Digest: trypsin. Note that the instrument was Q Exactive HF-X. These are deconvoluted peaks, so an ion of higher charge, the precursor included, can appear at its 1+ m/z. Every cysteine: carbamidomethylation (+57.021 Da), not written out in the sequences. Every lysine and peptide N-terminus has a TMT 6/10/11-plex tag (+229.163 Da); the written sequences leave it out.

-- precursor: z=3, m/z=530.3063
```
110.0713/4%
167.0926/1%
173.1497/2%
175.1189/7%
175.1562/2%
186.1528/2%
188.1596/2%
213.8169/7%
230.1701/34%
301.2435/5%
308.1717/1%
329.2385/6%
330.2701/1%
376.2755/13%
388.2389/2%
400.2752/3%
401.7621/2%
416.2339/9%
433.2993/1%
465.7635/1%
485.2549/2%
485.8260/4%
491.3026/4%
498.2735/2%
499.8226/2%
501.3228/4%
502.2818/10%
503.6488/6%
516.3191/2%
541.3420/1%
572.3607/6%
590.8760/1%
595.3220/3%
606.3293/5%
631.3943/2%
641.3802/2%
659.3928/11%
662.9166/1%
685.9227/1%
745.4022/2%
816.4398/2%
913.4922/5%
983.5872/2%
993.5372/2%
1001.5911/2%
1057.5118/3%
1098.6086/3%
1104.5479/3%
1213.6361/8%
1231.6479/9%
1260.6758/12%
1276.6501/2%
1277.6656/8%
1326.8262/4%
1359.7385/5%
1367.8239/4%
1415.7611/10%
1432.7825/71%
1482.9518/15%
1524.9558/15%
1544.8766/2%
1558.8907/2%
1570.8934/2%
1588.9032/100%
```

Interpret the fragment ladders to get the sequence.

Precursor neutral mass is 1587.897 Da (m/z 530.3063, charge state 3+).

y ions: C-terminus first, starting mass water plus a proton (19.018):
y1 376.2755: +357.2577 = K(+229.16)
y2 491.3026: +115.0271 = D
y3 606.3293: +115.0267 = D
y ion 1260.6758: +654.3465 = an unresolved gap
Remainder from the last y ion to MH+: 328.23 = V with the terminal +229.16

b series (read from the N-terminus; start 1.007, a proton):
b1 329.2385: +328.2312 = V with the terminal +229.16
b2 400.2752: +71.0367 = A
b3 501.3228: +101.0476 = T
b4 572.3607: +71.0379 = A
b5 659.3928: +87.0321 = S
b ion 983.5872: +324.1944 = an unresolved gap
b ion 1098.6086: +115.0214 = D
b ion 1213.6361: +115.0275 = D
Spacing between the final b ion and MH+ minus water: 357.26 = K(+229.16)

Partial sequence: VATAS<gap 324.1944>DDK.

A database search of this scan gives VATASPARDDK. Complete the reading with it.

Gap 324.1944 -> PAR (324.191)
Its calculated mass is 1587.899 Da, and the precursor gives 1587.897.

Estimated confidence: 99%
Annotated peaks:
mz,ion
230.1701,tag ion
301.2435,a1+
329.2385,b1+
376.2755,y1+
400.2752,b2+
465.7635,y6++
491.3026,y2+
501.3228,b3+
572.3607,b4+
595.3220,y9++
606.3293,y3+
631.3943,a5+
641.3802,b5-H2O+
659.3928,b5+
745.4022,y4-NH3+
816.4398,y5-NH3+
913.4922,y6-NH3+
983.5872,b8+
1098.6086,b9+
1213.6361,b10+
1260.6758,y10+
1588.9032,precursor+